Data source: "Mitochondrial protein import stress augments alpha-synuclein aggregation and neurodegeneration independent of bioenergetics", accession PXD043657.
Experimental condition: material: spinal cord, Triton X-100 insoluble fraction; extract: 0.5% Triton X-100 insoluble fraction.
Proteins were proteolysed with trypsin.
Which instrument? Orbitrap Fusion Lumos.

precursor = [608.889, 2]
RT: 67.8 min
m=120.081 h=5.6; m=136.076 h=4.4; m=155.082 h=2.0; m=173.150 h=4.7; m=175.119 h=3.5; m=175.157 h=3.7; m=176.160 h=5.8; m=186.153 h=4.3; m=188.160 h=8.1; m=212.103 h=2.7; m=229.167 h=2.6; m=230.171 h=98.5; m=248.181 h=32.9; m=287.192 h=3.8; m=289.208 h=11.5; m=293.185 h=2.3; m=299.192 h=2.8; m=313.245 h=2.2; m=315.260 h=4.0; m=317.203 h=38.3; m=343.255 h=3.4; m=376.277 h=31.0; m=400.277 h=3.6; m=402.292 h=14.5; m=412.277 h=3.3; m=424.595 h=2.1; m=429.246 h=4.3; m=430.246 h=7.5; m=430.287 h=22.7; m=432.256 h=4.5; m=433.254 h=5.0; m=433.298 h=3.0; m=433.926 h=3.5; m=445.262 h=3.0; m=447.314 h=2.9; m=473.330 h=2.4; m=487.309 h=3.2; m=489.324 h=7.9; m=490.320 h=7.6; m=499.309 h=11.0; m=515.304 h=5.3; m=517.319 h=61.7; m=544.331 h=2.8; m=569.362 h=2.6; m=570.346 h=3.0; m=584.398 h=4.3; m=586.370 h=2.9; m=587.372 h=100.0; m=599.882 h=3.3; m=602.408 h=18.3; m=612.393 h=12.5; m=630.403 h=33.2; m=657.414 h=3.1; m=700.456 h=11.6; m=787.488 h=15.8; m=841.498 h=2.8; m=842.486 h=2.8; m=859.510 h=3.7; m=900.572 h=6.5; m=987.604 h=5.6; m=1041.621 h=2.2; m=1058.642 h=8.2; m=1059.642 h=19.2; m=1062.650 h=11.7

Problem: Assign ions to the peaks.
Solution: int. PN (212.103), whole tag (230.171), a(1) (289.208), b(1) (317.203), y(1) (376.277), a(2) (402.292), b(2)-H2O (412.277), b(2) (430.287), a(3) (489.324), y(2) (490.320), b(3)-H2O (499.309), b(3) (517.319), y(3)-H2O (569.362), y(3)-NH3 (570.346), y(3) (587.372), precursor-H2O 2+ (599.882), a(4) (602.408), b(4)-H2O (612.393), b(4) (630.403), y(4) (700.456), y(5) (787.488), b(6) (841.498), y(6) (900.572)

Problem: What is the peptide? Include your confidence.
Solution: [+229.1629]-SISLPNK[+229.1629], 0.99

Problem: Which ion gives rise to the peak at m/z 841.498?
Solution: It is b(6) at m/z 841.498: the first 6 residues (SISLPN), charge 1+.

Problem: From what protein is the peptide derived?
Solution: Very-long-chain (3R)-3-hydroxyacyl-CoA dehydratase 2 (Hacd2, Q9D3B1), residues 201 to 207.

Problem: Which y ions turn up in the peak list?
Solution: y1, y2, y3, y4, y5 and y6.